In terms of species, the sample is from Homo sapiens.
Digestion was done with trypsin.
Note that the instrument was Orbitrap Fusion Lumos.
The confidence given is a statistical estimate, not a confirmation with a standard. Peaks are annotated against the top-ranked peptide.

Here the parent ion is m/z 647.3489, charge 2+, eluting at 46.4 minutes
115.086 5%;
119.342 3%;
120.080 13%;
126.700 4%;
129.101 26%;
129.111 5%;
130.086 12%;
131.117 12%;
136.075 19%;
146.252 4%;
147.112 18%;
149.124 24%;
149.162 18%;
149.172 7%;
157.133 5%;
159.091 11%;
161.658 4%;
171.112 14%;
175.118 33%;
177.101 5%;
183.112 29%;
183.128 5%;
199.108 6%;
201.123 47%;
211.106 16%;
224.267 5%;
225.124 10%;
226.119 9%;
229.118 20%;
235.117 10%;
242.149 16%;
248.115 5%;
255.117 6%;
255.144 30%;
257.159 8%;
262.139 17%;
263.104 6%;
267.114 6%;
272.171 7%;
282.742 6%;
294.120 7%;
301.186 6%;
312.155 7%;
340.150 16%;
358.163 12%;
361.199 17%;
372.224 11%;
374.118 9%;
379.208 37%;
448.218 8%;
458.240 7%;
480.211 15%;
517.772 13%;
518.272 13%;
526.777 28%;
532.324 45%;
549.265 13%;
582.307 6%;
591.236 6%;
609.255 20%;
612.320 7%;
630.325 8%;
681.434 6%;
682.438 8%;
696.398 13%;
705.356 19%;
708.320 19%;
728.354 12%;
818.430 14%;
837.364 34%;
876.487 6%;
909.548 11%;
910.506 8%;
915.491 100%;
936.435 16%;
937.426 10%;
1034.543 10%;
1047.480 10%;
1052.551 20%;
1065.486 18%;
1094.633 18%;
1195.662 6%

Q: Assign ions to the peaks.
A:
129.101: y1-H2O
130.086: y1-NH3
147.112: y1
159.091: imm. W
225.124: b2-NH3
242.149: b2
262.139: y2
361.199: b3-H2O
379.208: b3
448.218: y3
517.772: y9-H2O 2+
518.272: y9-H2O 2+ M+1
526.777: y9 2+
549.265: y4
630.325: y5-H2O
705.356: y6
818.430: y7
915.491: y8
1034.543: y9-H2O
1052.551: y9

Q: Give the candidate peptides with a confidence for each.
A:
1) LQHPLGVTWDK	99%
Probable second peptide in the scan: EVEVEVESMDK [z=2] - b2 229.118, y4 480.211, y5 609.255, y6 708.320, y7 837.364, y8 936.435